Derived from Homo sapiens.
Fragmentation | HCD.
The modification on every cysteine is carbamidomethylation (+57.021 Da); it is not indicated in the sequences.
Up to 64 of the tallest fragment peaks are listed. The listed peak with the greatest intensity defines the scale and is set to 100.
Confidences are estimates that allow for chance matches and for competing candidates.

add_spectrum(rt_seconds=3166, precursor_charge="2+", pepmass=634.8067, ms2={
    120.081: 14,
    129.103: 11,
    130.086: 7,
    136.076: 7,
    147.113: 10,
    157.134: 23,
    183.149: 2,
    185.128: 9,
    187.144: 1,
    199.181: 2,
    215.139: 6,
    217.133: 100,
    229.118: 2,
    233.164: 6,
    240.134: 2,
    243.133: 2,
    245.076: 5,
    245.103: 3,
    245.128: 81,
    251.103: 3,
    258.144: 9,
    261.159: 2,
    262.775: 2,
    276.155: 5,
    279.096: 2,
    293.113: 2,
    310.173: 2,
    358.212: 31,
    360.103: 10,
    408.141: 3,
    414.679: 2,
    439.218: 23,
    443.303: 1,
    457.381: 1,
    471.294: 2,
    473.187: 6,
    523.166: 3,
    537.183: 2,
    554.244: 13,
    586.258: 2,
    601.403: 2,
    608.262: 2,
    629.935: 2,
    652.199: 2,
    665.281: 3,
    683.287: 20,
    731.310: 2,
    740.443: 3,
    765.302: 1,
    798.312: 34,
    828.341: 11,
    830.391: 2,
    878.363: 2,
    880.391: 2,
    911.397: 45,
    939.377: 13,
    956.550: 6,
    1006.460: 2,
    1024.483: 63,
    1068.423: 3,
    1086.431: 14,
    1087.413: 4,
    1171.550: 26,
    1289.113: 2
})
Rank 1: PFLLDEDYEK (confident, 99%)
PTMs: none; Elemental formula: C59H85N11O20; Monoisotopic mass: 1267.5972 Da; Matched intensity: 81%; Cleavages seen: 9 of 9; Species: Homo sapiens; Neutral mass: 1267.599 Da; Order taken from the database: none
Fragment annotation: Imm-F 120.081, y1-H2O+ 129.103, y1-NH3+ 130.086, Imm-Y 136.076, y1+ 147.113, a2+ 217.133, internal LD 229.118, internal FL-CO 233.164, internal DE 245.076, b2+ 245.128, internal DY-CO 251.103, y2-H2O+ 258.144, internal FL 261.159, y2+ 276.155, internal DY 279.096, internal YE 293.113, b3+ 358.212, internal DED 360.103, internal EDY 408.141, y3+ 439.218, a4+ 443.303, b4+ 471.294, internal LDED 473.187, internal DEDY 523.166, internal EDYE 537.183, y4+ 554.244, y5-H2O+ 665.281, y5+ 683.287, y6+ 798.312, b7+ 830.391, y7+ 911.397, y8+ 1024.483, y9+ 1171.550